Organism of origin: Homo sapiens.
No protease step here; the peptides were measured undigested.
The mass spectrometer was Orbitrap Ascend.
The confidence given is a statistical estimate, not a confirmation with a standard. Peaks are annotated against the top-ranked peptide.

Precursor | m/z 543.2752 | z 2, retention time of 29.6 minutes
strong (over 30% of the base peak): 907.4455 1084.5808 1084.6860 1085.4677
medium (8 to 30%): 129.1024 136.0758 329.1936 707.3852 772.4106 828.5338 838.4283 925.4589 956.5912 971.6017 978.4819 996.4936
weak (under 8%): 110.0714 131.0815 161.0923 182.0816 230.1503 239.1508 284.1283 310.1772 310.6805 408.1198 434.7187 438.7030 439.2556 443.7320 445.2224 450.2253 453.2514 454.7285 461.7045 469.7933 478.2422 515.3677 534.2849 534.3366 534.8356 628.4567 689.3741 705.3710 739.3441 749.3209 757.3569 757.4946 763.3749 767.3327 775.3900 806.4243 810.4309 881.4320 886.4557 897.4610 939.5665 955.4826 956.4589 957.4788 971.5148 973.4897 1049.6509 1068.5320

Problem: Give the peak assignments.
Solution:
161.0923,y2
310.6805,b6++
329.1936,b3
689.3741,b7-H2O
707.3852,b7
739.3441,y8-H2O
757.3569,y8
810.4309,a8
838.4283,b8
897.4610,a9
907.4455,b9-H2O
925.4589,b9
978.4819,b10-H2O
996.4936,b10

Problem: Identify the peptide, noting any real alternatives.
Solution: TARPPPSMSAA
Confidence: 0.99
Probably co-isolated: ISNPTRHVY (2+, m/z 543.79): y1 182.0816, y6 772.4106, b7 806.4243, y7 886.4557, y8 973.4897